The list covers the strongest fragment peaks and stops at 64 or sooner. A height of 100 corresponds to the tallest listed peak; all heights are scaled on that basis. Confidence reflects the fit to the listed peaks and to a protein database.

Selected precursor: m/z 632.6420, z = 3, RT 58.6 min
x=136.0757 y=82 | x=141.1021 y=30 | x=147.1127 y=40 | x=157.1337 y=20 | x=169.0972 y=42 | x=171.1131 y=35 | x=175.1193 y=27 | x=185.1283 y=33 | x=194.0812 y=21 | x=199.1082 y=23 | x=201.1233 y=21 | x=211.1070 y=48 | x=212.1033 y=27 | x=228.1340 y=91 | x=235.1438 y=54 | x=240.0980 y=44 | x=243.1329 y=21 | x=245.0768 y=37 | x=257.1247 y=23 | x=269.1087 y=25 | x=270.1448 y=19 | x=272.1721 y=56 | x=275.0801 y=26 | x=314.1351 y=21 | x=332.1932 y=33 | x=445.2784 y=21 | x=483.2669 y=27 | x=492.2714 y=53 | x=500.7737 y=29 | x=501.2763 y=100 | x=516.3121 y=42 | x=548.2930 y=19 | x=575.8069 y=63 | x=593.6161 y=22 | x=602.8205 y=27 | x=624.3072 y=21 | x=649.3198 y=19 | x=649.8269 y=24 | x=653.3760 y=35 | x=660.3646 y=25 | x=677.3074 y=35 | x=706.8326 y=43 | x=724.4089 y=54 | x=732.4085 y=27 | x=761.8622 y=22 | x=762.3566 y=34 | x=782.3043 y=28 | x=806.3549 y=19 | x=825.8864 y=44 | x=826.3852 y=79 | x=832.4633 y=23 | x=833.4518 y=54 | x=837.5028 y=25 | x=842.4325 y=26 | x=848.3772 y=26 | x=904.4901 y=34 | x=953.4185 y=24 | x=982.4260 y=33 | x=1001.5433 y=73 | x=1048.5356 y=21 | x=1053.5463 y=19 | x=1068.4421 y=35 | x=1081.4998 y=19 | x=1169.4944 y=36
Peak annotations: 147.1127 y1; 201.1233 y2-NH3; 211.1070 b2-NH3; 228.1340 b2; 332.1932 y3; 445.2784 y4; 516.3121 y5; 548.2930 y10^2+; 649.3198 y12^2+; 649.8269 y12^2+ isotope; 653.3760 y6; 706.8326 y13^2+; 724.4089 y7; 761.8622 y14-H2O^2+; 762.3566 y14-NH3^2+; 825.8864 y15-H2O^2+; 826.3852 y15-NH3^2+; 837.5028 y8
ID: VQQQDSDEEIAHAINAK [99%]
Molecular formula: C78H126N24O31; Intensity explained: 31%; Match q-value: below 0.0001; Organism: Nematostella vectensis; Neutral mass: 1894.904 Da

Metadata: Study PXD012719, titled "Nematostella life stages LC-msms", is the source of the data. The sample was taken from Nematostella vectensis. Proteins were digested with trypsin. Note that the data were acquired on Q Exactive with HCD fragmentation.